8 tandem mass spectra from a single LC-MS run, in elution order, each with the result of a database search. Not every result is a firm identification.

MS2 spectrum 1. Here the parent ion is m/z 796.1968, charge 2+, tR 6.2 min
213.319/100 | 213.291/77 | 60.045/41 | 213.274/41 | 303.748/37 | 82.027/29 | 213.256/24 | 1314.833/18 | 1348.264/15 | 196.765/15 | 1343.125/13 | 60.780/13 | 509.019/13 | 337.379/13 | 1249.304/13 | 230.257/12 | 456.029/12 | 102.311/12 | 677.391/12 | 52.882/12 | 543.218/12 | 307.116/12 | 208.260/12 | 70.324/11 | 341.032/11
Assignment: no peptide assigned

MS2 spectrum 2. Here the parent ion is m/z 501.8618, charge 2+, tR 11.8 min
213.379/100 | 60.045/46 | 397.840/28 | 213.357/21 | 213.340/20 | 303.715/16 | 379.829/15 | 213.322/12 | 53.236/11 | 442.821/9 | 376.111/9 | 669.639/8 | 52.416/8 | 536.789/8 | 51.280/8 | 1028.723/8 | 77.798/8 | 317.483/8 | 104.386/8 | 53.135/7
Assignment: unknown

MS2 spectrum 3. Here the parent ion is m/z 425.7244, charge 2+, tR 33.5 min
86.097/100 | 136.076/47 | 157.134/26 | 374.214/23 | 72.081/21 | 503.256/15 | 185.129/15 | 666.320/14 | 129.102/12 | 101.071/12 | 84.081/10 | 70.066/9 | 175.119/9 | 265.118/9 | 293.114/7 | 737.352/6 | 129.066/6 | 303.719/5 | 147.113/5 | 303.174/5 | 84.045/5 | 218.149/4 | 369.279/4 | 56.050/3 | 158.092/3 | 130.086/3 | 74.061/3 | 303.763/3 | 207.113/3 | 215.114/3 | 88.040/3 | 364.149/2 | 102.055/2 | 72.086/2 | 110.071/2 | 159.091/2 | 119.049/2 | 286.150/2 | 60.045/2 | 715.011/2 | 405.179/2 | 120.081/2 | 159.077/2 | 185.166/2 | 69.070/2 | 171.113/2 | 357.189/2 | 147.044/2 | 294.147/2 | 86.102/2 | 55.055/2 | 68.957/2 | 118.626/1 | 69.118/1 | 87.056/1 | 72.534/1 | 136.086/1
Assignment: LAEFSQR, uncertain, 50%
Peaks accounted for:
ion	m/z
y1 +R	175.119
y2 +Q	303.174
y5 +EFS	666.320
y6 +A	737.352
b2 +LA	185.129
y1-NH3	158.092
y2-NH3	286.150
a2	157.134
internal EFS	364.149
imm(S)	60.045
imm(E-H2O)	84.045
imm(L/I)	86.097
imm(Q)	101.071
imm(E)	102.055
imm(F)	120.081

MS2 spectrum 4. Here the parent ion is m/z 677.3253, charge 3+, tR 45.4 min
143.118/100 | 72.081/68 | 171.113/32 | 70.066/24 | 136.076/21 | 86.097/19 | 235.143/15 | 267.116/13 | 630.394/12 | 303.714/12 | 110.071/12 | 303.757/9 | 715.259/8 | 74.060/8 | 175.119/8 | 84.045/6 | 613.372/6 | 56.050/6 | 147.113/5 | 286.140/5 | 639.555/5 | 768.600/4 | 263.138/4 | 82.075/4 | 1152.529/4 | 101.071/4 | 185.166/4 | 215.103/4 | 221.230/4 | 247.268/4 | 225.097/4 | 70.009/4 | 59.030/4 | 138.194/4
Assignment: AVDDNDSHYAPSQGTLALR, uncertain, 40%
Peaks accounted for:
ion	m/z
y1 +R	175.119
y6	630.394
b2 +AV	171.113
b3 +D	286.140
y6-NH3	613.372
a2	143.118
internal VD	215.103
internal SH	225.097
imm(P)	70.066
imm(V)	72.081
imm(T)	74.060
imm(Q-NH3)	84.045
imm(L/I)	86.097
imm(Q)	101.071
imm(H)	110.071
imm(Y)	136.076

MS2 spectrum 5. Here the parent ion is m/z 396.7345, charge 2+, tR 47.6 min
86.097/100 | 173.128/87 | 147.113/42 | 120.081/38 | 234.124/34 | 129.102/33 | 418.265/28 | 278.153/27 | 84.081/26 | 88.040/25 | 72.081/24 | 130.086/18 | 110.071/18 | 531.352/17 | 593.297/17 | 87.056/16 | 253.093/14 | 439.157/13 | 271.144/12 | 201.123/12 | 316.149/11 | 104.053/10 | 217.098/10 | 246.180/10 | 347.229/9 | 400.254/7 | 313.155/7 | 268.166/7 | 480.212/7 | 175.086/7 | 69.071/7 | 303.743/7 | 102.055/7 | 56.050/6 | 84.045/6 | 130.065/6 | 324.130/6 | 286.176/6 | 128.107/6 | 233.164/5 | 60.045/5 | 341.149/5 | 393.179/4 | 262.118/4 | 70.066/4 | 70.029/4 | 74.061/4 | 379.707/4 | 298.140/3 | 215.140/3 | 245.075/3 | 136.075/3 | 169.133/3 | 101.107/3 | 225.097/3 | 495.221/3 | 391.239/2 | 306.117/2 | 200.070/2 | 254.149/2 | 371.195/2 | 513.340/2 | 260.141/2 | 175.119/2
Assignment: NFLATVK, favoured, 80%
Peaks accounted for:
ion	m/z
y1 +K	147.113
y2 +V	246.180
y3 +T	347.229
y4 +A	418.265
y5 +L	531.352
b2 +NF	262.118
y1-H2O	129.102
y1-NH3	130.086
y4-H2O	400.254
y4-NH3++	201.123
y5-H2O	513.340
a1	87.056
a2	234.124
internal LAT-H2O	268.166
internal LAT	286.176
imm(V)	72.081
imm(T)	74.061
imm(K-NH3)	84.081
imm(L/I)	86.097
imm(K)	101.107
imm(F)	120.081

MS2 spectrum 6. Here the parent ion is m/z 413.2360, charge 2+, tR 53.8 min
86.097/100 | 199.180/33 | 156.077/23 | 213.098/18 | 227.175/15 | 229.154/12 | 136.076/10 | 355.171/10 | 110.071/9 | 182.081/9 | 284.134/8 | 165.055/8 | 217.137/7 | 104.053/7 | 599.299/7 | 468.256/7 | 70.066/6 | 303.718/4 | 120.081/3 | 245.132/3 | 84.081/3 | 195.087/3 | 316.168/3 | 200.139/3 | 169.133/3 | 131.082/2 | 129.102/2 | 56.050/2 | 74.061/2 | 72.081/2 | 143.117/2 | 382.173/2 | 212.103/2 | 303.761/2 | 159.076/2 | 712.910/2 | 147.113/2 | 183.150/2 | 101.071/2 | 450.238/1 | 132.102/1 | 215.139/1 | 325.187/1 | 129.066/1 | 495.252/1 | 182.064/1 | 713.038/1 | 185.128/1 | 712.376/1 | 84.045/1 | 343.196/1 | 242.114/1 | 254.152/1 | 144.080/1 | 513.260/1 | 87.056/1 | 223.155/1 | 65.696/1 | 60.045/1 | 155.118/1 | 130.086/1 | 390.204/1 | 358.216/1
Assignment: unassigned

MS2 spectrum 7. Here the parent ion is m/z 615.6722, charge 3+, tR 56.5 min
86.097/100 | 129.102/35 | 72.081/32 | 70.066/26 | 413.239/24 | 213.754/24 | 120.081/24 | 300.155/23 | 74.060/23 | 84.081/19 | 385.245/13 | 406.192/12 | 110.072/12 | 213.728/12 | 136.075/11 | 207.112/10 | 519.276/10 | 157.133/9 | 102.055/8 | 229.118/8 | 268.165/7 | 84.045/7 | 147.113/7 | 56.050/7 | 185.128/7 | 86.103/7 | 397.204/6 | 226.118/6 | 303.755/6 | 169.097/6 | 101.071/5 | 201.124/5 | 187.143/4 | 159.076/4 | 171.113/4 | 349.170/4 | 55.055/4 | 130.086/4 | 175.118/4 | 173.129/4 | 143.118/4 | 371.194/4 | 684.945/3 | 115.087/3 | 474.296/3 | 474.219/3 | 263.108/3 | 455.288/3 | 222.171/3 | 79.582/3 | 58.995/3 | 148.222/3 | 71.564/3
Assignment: none found

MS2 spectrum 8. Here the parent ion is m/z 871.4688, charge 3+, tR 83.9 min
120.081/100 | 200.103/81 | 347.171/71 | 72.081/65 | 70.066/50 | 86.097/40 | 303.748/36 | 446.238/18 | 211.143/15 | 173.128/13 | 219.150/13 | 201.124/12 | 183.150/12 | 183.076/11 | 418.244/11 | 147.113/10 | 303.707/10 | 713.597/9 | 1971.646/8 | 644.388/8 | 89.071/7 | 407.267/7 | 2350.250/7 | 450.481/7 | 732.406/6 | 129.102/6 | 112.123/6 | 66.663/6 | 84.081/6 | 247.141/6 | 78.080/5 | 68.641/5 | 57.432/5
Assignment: none found

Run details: The sample material stems from Fructobacillus tropaeoli. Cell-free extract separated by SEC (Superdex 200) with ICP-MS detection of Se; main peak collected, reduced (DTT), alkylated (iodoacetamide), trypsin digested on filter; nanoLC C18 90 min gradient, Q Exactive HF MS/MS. Sample details: strain: CRL 2034; material: cell-free extract; medium: MRSf; time: 24 h growth; extract: size-exclusion chromatography selenium peak fraction, trypsin digest. The protease used was trypsin. Acquisition details: instrument Q Exactive HF, fragmentation HCD.